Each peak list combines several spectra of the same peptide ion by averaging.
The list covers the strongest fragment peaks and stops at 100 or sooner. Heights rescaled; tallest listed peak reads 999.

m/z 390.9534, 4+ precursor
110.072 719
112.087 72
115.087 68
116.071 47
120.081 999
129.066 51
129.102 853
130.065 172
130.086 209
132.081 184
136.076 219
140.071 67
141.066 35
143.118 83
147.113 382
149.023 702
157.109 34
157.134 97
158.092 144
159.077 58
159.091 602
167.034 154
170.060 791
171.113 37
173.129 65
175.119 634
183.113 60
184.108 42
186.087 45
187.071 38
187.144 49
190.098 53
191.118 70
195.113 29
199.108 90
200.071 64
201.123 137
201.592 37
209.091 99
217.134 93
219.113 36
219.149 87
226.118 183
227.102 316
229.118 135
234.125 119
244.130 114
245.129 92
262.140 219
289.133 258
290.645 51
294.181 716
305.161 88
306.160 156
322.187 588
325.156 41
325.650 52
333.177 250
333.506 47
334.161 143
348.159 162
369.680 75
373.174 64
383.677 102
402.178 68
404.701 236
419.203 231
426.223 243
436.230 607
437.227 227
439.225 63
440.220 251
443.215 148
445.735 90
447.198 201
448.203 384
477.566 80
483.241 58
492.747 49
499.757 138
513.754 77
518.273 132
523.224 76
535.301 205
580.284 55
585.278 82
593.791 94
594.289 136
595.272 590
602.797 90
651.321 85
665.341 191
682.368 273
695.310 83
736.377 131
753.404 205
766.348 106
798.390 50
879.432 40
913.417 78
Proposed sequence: IDKEGQHAFVNFR
Certainty: 0.99
Modified residues: none
Calculated monoisotopic mass: 1559.7845 Da
Explained intensity: 39%
Bond coverage: 10 of 12
From protein: Protein YceI (yceI, P0A8X2)
Location: 27-39
Identified fragments:
175.12: y1+
322.19: y2+
436.23: y3+
535.30: y4+
682.37: y5+
753.40: y6+
445.74: y7++
602.80: y10++
483.24: y12+++
229.12: b2+
404.70: b7++
879.43: b8+
440.22: b8++
513.75: b9++
157.11: y1-H2O+
158.09: y1-NH3+
305.16: y2-NH3+
419.20: y3-NH3+
518.27: y4-NH3+
665.34: y5-NH3+
333.18: y5-NH3++
736.38: y6-NH3+
437.23: y7-NH3++
593.79: y10-H2O++
594.29: y10-NH3++
201.12: a2+
373.17: int(DKE)
110.07: immonium H
112.09: immonium R-NH3
120.08: immonium F

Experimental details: The biological source of the sample is Escherichia coli. The fragments were produced by HCD.